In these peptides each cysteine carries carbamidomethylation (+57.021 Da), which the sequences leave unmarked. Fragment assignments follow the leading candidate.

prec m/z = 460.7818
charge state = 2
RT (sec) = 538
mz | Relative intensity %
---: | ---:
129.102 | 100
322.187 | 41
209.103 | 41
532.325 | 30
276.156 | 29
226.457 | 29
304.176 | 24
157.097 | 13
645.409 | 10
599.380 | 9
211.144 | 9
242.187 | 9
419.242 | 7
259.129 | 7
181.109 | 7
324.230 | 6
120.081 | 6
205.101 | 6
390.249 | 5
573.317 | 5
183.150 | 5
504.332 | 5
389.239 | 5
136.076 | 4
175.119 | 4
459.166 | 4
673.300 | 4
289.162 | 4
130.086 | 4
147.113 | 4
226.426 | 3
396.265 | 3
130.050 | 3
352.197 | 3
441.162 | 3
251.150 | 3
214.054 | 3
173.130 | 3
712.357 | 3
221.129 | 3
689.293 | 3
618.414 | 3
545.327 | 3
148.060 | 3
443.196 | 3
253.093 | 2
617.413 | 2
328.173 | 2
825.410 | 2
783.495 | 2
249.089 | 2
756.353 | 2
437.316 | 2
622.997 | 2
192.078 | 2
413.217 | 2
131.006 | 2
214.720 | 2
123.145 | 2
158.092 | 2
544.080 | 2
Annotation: 148.06 y(1), 276.16 y(2), 389.24 y(3), 599.38 y(5), 783.50 y(7), 209.10 b(2), 322.19 b(3), 419.24 b(4), 532.33 b(5), 645.41 b(6), 130.05 y(1)-H2O, 259.13 y(2)-NH3, 304.18 b(3)-H2O, 181.11 a(2), 504.33 a(5), 617.41 a(6), 183.15 internal IP-CO, 211.14 internal IP, 242.19 internal IK, 324.23 internal IPI, 437.32 internal IPII
Suggested sequence: HAIPIIKE (confidence 99%)
Molecular formula: C43H73N11O11; Explained intensity: 50%; Backbone bonds with an ion: 7 of 7; Source protein: ATP-dependent RNA helicase DDX3X (DDX3X, O00571); Position in protein: 209-216; Protein's organism: Homo sapiens; Specificity: one end was not made by the enzyme; Order not shown by the fragments: none

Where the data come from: Sample from Homo sapiens. Experimental condition: material: decellularized placental extracellular matrix. Digest: trypsin. Spectrometer: Orbitrap Exploris 480.